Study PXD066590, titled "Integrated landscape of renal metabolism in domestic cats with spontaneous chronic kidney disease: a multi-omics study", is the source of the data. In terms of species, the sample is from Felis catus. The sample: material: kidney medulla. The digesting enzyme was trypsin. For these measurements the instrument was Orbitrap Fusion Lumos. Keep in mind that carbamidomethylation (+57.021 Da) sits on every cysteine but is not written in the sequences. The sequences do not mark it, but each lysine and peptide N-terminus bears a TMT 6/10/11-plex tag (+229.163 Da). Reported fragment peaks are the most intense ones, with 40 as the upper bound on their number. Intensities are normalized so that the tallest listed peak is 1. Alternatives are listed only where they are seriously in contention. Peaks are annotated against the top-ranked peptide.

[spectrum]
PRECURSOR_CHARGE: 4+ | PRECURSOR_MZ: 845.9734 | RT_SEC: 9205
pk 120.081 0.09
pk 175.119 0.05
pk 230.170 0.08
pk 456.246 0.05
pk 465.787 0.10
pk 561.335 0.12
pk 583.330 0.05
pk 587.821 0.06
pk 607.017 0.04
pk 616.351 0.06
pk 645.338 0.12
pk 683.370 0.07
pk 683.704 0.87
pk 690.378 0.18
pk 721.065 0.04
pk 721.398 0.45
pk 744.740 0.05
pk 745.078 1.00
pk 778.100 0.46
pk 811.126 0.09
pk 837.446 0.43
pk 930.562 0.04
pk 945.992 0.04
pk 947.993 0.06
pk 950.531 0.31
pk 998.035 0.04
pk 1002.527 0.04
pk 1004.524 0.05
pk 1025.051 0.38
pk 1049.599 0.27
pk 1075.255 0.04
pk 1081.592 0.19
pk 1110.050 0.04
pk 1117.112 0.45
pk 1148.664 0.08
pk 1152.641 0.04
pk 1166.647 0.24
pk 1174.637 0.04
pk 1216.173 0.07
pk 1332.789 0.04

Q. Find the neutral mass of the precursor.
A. Multiplying (m/z − 1.00728) by 4 gives a neutral mass of 3379.864 Da.

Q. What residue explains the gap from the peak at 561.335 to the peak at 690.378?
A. gap=129.043; residue=glutamate (E); residue mass=129.043

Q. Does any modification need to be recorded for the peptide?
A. No modifications to list.

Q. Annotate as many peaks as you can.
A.
- y1, 175.119
- y5, 561.335
- y6, 690.378
- y7, 837.446
- y8, 950.531
- y9, 1049.599
- y10, 1148.664
- y12, 1332.789
- b4, 930.562
- b4^2, 465.787
- b6, 1174.637
- b6^2, 587.821
- b7^2, 645.338
- b9^3, 583.330
- b10^3, 616.351
- b12^2, 1025.051
- b12^3, 683.704
- b13^2, 1081.592
- b13^3, 721.398
- b14^2, 1117.112
- b14^3, 745.078
- b15^2, 1166.647
- b15^3, 778.100
- b16^2, 1216.173
- b16^3, 811.126
- y19-18^2, 1152.641
- Imm-F, 120.081
- cleaved tag, 230.170

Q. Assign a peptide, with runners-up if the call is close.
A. VKEDEDDKTVSDLAVVLFETATLR (99%)

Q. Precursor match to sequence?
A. The error is -1.5 ppm, given a calculated m/z of 845.9747.

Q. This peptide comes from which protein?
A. Histidine kinase/HSP90-like ATPase domain-containing protein (HSP90B1, A0ABI7Y6V5), residues 617 to 640.